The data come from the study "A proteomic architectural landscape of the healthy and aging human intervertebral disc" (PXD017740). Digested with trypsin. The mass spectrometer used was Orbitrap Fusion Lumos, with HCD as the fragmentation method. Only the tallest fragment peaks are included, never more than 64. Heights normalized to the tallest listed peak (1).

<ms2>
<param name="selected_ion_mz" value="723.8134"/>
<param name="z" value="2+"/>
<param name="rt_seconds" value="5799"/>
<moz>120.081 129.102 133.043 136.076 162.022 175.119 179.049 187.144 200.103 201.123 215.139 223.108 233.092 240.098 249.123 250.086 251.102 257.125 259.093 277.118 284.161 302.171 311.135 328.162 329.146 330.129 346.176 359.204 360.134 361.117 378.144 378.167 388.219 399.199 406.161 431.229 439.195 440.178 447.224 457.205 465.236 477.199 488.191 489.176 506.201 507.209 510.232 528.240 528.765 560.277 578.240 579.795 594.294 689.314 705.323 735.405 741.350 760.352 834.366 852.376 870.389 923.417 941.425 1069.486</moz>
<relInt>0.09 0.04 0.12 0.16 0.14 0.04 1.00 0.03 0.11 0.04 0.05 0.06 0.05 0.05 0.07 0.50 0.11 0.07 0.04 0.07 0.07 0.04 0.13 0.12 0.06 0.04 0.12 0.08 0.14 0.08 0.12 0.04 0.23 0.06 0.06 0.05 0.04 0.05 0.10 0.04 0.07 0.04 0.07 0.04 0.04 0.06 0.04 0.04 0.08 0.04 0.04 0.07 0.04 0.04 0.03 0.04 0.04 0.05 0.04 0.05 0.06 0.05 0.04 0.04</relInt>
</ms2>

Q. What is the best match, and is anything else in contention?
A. YSLTFEEAQQAC[Carbamidomethyl]
ID confidence: high
Other candidates: -

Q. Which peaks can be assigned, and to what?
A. 179.049 y1 | 250.086 y2 | 378.144 y3 | 506.201 y4 | 251.102 b2 | 465.236 b4 | 741.350 b6 | 870.389 b7 | 941.425 b8 | 1069.486 b9 | 360.134 y3-H2O | 361.117 y3-NH3 | 488.191 y4-H2O | 489.176 y4-NH3 | 233.092 b2-H2O | 346.176 b3-H2O | 447.224 b4-H2O | 594.294 b5-H2O | 852.376 b7-H2O | 923.417 b8-H2O | 223.108 a2 | 187.144 LT-CO internal | 200.103 AQ internal | 201.123 SL internal | 215.139 LT internal | 249.123 TF internal | 257.125 QQ internal | 259.093 EE internal | 277.118 FE internal | 284.161 SLT-H2O internal | 302.171 SLT internal | 311.135 EAQ-H2O internal | 328.162 AQQ internal | 329.146 EAQ internal | 330.129 EEA internal | 378.167 TFE internal | 399.199 AQQA internal | 406.161 FEE internal | 457.205 EAQQ internal | 477.199 FEEA internal | 507.209 TFEE internal | 120.081 immonium F | 133.043 immonium C(cam) | 136.076 immonium Y